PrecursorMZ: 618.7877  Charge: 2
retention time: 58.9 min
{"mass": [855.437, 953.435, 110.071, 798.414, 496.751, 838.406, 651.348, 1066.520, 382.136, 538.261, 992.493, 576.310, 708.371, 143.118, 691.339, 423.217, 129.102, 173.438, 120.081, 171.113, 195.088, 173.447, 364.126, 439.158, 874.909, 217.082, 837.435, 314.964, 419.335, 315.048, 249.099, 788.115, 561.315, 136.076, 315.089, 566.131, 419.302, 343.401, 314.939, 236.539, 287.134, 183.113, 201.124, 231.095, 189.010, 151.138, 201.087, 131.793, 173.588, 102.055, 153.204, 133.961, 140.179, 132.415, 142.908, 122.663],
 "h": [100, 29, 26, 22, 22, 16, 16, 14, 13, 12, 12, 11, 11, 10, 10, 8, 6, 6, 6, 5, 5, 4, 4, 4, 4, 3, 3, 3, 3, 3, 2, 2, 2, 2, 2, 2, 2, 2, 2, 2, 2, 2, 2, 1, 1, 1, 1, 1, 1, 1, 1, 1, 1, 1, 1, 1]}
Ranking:
1. DEHGFISREF, 0.99
Modified residues: none | Elemental formula: C55H77N15O18 | Mass error: +3.0 ppm | Bond coverage: 5 of 9 | From protein: Alpha-crystallin B chain (CRYAB, P02511) | Protein positions: 109-118 | Observed mass: 1235.561 Da | Stretches of unproven order: D1-E2, S7-F10
Peak assignments:
538.26 y4
651.35 y5
798.41 y6
855.44 y7
992.49 y8
496.75 y8++
382.14 b3
439.16 b4
838.41 y7-NH3
364.13 b3-H2O
217.08 a2
183.11 internal IS-H2O
195.09 internal HG
201.12 internal IS
102.06 imm E
110.07 imm H
120.08 imm F

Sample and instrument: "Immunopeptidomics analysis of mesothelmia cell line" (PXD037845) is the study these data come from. Sample origin: Homo sapiens. The peptides were measured without protease digestion. MS/MS acquired on Orbitrap Fusion.